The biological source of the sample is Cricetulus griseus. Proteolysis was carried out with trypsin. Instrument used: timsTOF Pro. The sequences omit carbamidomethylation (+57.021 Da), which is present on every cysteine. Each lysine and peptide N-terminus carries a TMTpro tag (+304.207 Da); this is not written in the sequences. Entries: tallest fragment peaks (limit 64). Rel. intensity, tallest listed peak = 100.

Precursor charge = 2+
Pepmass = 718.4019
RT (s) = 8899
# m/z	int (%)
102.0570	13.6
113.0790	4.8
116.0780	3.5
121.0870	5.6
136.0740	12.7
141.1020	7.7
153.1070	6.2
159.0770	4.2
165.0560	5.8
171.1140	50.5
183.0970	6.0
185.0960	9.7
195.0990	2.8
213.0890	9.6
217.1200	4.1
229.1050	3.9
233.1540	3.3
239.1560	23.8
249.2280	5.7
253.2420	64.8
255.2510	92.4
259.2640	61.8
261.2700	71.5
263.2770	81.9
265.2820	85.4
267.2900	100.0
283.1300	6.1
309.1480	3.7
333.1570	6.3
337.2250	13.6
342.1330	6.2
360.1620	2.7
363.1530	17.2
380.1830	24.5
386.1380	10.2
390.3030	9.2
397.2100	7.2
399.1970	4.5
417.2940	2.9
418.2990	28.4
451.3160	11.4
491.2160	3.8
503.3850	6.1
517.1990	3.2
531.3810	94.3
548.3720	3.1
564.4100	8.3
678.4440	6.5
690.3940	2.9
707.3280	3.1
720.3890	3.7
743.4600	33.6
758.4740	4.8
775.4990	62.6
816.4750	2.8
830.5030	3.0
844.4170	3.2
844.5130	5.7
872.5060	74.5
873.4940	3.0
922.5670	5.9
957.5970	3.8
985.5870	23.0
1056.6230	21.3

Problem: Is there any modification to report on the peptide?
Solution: No reportable modification.

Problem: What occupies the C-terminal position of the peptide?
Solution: Tyrosine (Y)

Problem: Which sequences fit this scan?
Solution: LIPDELAPTY (0.99)

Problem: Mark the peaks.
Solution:
mz,ion
283.13,y2 +TY
380.18,y3 +P
418.30,b1 +L
531.38,b2 +I
743.46,b4 +PD
872.51,b5 +E
985.59,b6 +L
1056.62,b7 +A
390.30,a1
503.39,a2
844.51,a5
957.60,a6
136.07,Y immonium

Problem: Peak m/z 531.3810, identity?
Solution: Ion b2 is the peak at m/z 531.3810: the first 2 residues (LI), charge 1+.

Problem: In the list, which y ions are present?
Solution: y2 and y3.